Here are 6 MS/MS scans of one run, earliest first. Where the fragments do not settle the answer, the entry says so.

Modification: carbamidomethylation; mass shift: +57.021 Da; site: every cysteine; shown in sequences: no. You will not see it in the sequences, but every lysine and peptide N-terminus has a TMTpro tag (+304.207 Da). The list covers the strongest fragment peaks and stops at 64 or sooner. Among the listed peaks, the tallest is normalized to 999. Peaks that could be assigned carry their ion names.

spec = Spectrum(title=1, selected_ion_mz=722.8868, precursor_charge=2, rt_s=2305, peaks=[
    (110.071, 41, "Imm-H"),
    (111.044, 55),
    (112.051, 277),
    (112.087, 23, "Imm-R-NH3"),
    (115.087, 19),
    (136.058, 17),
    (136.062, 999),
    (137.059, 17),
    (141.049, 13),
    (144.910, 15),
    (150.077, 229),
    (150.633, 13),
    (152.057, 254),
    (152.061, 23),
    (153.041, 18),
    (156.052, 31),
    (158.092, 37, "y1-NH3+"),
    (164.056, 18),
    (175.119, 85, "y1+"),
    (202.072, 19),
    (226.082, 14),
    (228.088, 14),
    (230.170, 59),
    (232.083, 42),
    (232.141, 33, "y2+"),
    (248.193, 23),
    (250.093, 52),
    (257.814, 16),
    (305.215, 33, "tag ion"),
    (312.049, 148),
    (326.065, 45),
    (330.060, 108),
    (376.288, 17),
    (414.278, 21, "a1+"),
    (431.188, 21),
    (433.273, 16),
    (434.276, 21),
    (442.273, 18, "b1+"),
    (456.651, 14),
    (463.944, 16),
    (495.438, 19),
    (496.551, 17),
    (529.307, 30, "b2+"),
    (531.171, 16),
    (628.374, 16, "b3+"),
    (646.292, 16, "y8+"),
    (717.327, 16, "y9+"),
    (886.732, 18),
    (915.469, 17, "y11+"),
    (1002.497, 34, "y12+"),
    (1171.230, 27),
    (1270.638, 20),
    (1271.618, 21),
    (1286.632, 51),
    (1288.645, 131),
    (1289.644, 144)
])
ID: HSVVAGGGGGEGR isolated at M+1
Confidence: good, 90%
Cleavages seen: 7 of 12
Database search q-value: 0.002

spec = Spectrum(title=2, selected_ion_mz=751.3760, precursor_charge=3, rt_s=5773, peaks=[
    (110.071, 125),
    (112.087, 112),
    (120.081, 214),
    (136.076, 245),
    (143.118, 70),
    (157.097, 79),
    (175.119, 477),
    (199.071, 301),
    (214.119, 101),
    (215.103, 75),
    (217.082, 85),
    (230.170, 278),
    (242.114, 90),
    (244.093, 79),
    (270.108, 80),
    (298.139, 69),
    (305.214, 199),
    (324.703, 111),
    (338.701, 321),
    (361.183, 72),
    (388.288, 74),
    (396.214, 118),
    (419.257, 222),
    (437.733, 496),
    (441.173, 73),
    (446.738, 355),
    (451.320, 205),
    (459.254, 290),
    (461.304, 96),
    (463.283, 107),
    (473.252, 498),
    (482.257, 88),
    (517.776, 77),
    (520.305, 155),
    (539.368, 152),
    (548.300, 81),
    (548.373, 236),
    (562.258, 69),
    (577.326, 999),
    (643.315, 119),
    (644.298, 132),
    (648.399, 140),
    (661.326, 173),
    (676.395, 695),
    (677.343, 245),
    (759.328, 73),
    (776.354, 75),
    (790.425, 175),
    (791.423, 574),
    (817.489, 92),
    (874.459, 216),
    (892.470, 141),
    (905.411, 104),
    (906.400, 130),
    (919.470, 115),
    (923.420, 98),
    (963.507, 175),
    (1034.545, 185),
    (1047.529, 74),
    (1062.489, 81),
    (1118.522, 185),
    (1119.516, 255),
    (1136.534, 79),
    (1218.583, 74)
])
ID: no confident match

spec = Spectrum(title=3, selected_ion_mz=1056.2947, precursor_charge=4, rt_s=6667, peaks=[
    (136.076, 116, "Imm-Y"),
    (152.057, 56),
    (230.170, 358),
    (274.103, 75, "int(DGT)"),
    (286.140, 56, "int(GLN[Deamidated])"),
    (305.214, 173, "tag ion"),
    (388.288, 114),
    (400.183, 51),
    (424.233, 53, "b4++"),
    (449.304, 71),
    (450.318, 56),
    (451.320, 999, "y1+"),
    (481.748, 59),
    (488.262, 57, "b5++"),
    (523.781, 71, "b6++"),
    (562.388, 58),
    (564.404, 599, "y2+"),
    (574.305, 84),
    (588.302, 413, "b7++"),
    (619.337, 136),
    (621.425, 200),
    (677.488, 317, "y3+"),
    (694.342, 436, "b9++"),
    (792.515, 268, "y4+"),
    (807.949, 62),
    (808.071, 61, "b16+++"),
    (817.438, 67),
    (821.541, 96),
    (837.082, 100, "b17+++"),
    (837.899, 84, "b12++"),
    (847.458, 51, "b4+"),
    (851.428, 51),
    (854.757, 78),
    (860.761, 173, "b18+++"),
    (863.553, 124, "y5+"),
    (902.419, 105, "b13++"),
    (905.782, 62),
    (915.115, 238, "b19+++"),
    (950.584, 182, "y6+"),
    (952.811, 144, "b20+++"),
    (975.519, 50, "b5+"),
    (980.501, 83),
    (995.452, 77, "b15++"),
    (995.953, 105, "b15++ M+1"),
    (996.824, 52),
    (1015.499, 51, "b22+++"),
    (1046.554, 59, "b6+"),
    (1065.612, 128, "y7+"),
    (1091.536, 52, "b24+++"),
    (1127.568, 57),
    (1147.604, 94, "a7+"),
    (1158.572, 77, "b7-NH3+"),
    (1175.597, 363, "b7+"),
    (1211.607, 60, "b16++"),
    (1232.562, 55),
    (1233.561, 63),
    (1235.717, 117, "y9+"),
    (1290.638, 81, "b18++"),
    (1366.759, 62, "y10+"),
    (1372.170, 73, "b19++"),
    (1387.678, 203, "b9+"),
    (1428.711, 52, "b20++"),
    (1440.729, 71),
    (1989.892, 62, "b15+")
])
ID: QREEQAEPDGTEEADKSAYLMGLN[Deamidated]SADLLK
Confidence: firm, 99%
Cleavages seen: 22 of 29
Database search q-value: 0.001

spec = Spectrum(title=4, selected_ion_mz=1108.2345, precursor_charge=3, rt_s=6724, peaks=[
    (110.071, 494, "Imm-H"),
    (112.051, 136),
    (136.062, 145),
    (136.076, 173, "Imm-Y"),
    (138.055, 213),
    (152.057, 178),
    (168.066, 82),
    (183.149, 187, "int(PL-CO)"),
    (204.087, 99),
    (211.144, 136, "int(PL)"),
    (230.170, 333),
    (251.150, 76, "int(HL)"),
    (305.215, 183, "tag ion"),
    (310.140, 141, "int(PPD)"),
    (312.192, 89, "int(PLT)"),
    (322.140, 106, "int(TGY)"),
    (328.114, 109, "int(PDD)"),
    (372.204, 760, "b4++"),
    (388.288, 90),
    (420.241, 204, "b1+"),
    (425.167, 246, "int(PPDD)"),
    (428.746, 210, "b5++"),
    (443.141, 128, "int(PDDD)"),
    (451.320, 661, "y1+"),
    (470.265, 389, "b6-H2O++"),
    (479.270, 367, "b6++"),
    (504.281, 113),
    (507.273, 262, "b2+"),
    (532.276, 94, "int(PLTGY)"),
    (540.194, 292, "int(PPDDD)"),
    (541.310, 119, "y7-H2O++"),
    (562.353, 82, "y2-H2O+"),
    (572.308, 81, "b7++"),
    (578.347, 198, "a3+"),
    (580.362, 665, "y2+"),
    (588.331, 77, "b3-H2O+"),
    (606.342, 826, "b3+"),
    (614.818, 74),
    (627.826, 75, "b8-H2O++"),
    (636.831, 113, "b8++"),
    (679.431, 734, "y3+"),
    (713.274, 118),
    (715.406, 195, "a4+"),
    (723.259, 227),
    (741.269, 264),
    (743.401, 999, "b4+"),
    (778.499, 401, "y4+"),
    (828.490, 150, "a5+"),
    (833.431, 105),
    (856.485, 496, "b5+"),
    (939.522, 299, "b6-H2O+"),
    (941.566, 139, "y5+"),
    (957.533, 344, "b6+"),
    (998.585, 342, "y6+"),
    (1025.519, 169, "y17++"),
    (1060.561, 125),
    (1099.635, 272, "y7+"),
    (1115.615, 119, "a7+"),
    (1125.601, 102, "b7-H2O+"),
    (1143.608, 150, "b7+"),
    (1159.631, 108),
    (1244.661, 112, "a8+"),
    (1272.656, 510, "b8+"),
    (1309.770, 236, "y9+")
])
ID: DSVHLTWEPPDDDGGSPLTGYVVEK isolated at M+1
Confidence: firm, 99%
Cleavages seen: 16 of 24
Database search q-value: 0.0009

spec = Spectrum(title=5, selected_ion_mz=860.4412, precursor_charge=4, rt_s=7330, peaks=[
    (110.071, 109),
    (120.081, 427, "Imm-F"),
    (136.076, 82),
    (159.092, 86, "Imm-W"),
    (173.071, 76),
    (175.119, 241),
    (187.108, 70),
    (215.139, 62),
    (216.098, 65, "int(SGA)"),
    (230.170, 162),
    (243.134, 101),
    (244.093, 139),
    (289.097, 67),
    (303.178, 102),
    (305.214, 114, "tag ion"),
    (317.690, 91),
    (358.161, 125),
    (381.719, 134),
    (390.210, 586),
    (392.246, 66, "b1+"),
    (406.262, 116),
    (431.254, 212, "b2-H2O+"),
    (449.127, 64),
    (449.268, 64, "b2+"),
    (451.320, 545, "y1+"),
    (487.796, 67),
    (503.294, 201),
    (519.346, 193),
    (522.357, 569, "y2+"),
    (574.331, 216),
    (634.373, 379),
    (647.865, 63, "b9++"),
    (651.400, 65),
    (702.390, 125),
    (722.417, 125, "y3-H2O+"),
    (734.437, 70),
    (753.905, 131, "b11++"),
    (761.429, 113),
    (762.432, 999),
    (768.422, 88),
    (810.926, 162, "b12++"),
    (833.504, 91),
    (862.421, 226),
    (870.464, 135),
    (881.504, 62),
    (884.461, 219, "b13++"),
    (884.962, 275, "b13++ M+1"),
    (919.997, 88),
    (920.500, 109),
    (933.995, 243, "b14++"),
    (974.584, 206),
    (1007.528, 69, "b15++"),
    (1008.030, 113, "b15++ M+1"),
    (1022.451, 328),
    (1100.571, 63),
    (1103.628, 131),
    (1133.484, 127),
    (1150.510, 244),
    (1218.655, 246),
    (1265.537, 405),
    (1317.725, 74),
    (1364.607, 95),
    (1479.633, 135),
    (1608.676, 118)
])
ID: SGPFGQIFRPDNFVFGQSGAGNNW[Dioxidation]AK
Confidence: speculative, 35%

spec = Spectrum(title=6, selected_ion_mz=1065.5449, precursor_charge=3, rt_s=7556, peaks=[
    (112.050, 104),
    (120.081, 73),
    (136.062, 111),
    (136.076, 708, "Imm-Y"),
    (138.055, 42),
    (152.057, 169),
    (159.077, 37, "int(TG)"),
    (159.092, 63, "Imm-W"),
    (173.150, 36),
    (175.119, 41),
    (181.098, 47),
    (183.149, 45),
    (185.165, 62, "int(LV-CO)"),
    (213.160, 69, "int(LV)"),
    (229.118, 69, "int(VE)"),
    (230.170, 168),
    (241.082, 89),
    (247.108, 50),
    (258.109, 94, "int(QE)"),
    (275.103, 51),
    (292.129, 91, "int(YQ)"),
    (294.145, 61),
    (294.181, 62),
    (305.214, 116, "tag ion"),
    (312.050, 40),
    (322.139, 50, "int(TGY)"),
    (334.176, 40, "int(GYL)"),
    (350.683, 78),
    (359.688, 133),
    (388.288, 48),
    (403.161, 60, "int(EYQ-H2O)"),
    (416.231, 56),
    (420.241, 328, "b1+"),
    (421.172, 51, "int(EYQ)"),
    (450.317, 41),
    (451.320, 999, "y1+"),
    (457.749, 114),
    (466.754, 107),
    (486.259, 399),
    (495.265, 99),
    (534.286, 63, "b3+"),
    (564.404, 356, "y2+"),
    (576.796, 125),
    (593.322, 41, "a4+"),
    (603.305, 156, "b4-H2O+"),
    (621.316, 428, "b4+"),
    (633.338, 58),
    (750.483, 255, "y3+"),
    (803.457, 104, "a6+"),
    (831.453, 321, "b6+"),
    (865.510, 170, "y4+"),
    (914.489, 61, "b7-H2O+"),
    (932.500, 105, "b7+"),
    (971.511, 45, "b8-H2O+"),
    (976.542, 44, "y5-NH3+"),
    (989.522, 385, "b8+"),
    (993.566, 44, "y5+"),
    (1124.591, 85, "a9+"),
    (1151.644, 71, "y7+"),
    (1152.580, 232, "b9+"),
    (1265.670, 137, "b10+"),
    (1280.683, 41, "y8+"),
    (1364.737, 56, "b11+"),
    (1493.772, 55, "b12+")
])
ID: DGGSPITGYLVEYQEEGTQDWIK isolated at M+1
Confidence: firm, 99%
Cleavages seen: 17 of 22
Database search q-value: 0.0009

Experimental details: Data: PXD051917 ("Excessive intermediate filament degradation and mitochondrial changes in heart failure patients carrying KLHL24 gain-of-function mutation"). The sample was sourced from Homo sapiens. The protease used was trypsin. Recorded with HCD fragmentation (instrument: Orbitrap Exploris 480).